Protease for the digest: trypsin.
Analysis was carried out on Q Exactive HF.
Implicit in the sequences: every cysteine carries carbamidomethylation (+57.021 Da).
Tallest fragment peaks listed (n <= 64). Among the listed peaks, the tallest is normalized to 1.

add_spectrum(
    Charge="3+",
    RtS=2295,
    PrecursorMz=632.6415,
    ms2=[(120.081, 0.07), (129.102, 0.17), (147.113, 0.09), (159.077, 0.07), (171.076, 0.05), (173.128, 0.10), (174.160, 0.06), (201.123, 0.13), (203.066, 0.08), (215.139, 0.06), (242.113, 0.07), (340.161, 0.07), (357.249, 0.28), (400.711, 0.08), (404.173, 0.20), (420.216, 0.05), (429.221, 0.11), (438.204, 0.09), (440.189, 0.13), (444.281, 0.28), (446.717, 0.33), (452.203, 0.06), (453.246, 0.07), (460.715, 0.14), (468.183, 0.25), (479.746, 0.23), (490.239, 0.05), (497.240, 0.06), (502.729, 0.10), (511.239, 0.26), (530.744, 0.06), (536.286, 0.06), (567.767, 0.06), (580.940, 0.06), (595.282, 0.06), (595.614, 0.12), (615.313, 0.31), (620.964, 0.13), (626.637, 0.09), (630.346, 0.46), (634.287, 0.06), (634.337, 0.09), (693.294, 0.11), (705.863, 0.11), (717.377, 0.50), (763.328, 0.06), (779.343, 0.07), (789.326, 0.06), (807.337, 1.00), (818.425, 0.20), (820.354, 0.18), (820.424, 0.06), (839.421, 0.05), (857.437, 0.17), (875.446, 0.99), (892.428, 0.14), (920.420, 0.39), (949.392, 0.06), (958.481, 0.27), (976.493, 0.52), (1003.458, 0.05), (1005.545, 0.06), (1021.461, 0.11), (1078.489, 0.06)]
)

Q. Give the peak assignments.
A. y1+ +K (147.113), y3+ +PL (357.249), y4+ +S (444.281), y6+ +GE (630.346), y7+ +S (717.377), y8+ +T (818.425), y9+ +G (875.446), y10+ +T (976.493), b2+ +SD (203.066), b4+ +QH (468.183), b7+ +PGA (693.294), b8+ +N (807.337), b8++ (404.173), b9+ +I (920.420), b9++ (460.715), b10+ +T (1021.461), b10++ (511.239), b11+ +G (1078.489), y1-H2O+ (129.102), y8-H2O++ (400.711), y9-H2O+ (857.437), y9-H2O++ (429.221), y10-H2O+ (958.481), y10-H2O++ (479.746), y11-H2O++ (536.286), y15-H2O++ (705.863), b8-H2O+ (789.326), b9-NH3++ (452.203), b10-H2O+ (1003.458), b10-NH3++ (502.729), b11-H2O++ (530.744), a4+ (440.189), a8+ (779.343), a9+ (892.428), p-H2O+++ (626.637), TG internal (159.077), IT internal (215.139), PGAN internal (340.161), PGANI internal (453.246)

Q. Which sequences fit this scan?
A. SDQHPGANITGTSGESPLK
Reliability: secure